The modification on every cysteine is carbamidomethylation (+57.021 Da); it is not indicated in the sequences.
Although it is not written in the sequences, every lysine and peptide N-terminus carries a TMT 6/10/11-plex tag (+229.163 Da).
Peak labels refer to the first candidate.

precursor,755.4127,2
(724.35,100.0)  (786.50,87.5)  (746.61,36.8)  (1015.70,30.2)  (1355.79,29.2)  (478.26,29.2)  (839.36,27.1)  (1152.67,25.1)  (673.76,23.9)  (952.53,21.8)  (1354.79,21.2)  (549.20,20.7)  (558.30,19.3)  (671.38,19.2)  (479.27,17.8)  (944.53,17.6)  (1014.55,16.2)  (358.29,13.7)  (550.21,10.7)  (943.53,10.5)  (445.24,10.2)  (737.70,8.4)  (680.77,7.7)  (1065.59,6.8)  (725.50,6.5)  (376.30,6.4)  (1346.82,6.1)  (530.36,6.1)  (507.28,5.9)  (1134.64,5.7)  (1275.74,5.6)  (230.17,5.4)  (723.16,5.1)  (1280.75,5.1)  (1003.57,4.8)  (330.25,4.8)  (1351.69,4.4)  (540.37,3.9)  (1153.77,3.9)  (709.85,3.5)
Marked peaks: 330.25 -> a1, 358.29 -> b1 or y1-H2O, 376.30 -> y1, 445.24 -> b2, 507.28 -> y2, 530.36 -> a3, 540.37 -> b3-H2O, 558.30 -> b3, 671.38 -> b4, 724.35 -> y4, 725.50 -> y4+i, 746.61 -> prec-H2O^2, 786.50 -> b5, 839.36 -> y5, 952.53 -> y6, 1003.57 -> b7, 1065.59 -> y7, 1152.67 -> y8, 1153.77 -> y8+i
What it could be: {"QSLIDGCMK": "near certain, 99%"}
Theoretical neutral mass: 1508.8097 Da
Error: +0.8 ppm
Cleavages seen: 7 of 8
Source protein: HEAT repeat-containing protein 1 (PAPYR_595, A0ABQ8UVW5)
Organism: Paratrimastix pyriformis
Precursor neutral mass: 1508.811 Da

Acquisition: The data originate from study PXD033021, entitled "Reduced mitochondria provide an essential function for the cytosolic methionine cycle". The sample was sourced from Paratrimastix pyriformis. Experimental condition: material: cells; tmt channels: differential centrifugation subcellular fractions (LOPIT). The protease here was trypsin. Instrument used: Orbitrap Fusion. Fragmentation used: CID. The fragment scans are low resolution (about ±0.5 m/z).